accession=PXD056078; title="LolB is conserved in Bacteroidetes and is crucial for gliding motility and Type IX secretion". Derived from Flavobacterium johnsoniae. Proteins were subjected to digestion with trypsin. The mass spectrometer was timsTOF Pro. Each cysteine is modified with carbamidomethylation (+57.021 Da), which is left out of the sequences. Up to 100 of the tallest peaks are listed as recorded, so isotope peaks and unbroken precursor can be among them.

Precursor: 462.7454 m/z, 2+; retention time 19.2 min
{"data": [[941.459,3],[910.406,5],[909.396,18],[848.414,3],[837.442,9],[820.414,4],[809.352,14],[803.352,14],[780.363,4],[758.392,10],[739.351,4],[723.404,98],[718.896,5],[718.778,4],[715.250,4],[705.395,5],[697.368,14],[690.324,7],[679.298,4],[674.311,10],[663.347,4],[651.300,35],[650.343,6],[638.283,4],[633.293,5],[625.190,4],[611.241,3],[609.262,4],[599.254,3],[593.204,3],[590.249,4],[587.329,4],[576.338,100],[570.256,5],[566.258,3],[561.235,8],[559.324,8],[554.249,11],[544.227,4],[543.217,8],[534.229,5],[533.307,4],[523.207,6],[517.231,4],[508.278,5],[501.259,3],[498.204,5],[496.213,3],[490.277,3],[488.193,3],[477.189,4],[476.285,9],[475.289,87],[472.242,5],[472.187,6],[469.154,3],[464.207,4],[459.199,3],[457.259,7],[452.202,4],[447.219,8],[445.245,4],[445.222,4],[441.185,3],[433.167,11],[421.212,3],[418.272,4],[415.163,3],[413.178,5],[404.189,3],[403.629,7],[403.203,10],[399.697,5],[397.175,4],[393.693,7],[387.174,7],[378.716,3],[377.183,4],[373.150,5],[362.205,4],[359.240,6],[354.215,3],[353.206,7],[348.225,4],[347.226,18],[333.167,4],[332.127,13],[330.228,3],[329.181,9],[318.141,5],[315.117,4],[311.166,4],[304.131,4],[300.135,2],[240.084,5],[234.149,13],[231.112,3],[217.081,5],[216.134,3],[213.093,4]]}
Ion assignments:
mz,ion
576.34,y6
723.40,y7
475.29,y5
347.23,y3
234.15,y2
332.13,b3-NH3
433.17,b4-NH3
674.31,b7-NH3
329.18,int. GAIS
837.44,y8
561.24,b6-NH3
353.21,y7-H2O++
705.40,y7-H2O
418.27,y4
362.21,y7++
820.41,y8-NH3
377.18,int. FTGA
216.13,y2-H2O
Potential peptides:
- SNFTGAISK (99%)
Modified residues: none | Formula: C40H65N11O14 | Theoretical neutral mass: 923.4712 Da | Explained intensity: 47% | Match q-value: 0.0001 | Residues the ladder does not order: S8-K9